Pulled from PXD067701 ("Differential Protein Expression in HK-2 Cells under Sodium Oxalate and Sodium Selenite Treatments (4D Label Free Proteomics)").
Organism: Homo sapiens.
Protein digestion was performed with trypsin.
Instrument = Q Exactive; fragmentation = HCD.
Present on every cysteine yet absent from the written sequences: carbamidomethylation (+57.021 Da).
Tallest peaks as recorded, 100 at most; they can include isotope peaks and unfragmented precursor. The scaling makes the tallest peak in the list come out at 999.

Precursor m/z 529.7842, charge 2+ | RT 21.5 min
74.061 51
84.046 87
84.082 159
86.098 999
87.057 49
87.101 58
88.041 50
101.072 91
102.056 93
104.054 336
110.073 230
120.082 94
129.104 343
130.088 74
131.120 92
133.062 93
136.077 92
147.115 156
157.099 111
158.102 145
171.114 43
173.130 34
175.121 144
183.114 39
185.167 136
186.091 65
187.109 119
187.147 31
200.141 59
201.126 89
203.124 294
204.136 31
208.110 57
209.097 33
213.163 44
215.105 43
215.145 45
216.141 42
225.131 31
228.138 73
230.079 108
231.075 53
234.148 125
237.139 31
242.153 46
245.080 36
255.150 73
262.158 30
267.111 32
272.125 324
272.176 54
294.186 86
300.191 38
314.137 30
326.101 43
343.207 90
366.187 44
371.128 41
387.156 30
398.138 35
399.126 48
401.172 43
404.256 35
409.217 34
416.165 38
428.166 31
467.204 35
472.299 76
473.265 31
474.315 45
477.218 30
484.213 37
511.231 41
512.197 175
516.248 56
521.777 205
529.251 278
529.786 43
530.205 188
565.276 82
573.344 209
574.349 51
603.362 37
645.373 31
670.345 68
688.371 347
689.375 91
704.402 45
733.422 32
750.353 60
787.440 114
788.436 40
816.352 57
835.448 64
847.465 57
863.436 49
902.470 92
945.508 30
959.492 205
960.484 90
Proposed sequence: VGDVDTSLPR - 99%
PTMs: none
Chemical formula: C44H75N13O17
Error: +12.7 ppm
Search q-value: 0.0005
From protein: 116 kDa U5 small nuclear ribonucleoprotein component (EFTUD2, Q15029)
Location: 385-394
Specificity: one end was not made by the enzyme
What each peak is: 74.061 = Imm-T; 86.098 = Imm-L/I; 87.101 = Imm-L/I iso1; 88.041 = Imm-D; 129.104 = a2+; 157.099 = b2+; 175.121 = y1+; 255.150 = y2-NH3+; 272.125 = b3+; 272.176 = y2+; 387.156 = internal-GDVD; 472.299 = y4+; 529.786 = precursor++; 573.344 = y5+; 574.349 = y5+ iso1; 688.371 = y6+; 689.375 = y6+ iso1; 787.440 = y7+; 902.470 = y8+; 959.492 = y9+